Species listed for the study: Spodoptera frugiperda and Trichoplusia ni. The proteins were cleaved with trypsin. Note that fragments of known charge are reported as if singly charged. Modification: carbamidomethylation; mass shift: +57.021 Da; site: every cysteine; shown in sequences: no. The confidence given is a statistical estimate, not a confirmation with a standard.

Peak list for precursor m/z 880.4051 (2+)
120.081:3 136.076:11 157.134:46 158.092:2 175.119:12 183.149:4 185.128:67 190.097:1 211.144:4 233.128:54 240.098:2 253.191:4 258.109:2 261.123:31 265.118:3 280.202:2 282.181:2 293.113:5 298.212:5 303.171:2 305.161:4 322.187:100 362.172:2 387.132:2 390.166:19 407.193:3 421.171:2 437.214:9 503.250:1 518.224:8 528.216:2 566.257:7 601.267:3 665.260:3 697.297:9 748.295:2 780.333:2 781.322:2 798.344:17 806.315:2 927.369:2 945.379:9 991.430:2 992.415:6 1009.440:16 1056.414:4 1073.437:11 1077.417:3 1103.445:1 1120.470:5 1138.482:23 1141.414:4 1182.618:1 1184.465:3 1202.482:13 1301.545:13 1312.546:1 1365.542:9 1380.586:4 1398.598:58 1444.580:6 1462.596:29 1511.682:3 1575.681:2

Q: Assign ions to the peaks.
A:
- imm. F, 120.081
- imm. Y, 136.076
- a2, 157.134
- y1-NH3, 158.092
- y1, 175.119
- internal-LP-CO, 183.149
- b2, 185.128
- internal-LP, 211.144
- internal-PY-CO, 233.128
- internal-EQ-H2O, 240.098
- internal-EQ, 258.109
- internal-PY, 261.123
- internal-YE-CO, 265.118
- b3-H2O, 280.202
- internal-YE, 293.113
- b3, 298.212
- y2-NH3, 305.161
- y2, 322.187
- internal-PYE, 390.166
- internal-YEQ, 421.171
- y3, 437.214
- internal-LPYE, 503.250
- internal-PYEQ, 518.224
- y8-H2O^2, 528.216
- y4, 566.257
- internal-PYEQM(+15.99), 665.260
- y5, 697.297
- y6-H2O, 780.333
- y6-NH3, 781.322
- y6, 798.344
- y7-H2O, 927.369
- y7, 945.379
- y8-CH4SO, 1009.440
- y8-NH3, 1056.414
- y8, 1073.437
- y9-CH4SO, 1138.482
- y9-H2O, 1184.465
- y9, 1202.482
- y10-CH4SO, 1301.545
- y10, 1365.542
- y11-CH4SO, 1398.598
- y11-H2O, 1444.580
- y11, 1462.596
- y12-CH4SO, 1511.682
- y12, 1575.681

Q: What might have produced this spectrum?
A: ALLPYEQM(+15.99)TMEDFR 99%

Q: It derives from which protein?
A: ATP synthase subunit d, mitochondrial (LOC118272318, A0A2H1W3Y3, Spodoptera frugiperda), residues 123 to 136.

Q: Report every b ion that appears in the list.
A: b2 and b3.

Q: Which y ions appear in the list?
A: y1, y2, y3, y4, y5, y6, y7, y8, y9, y10, y11 and y12.

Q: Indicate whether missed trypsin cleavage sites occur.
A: No, none.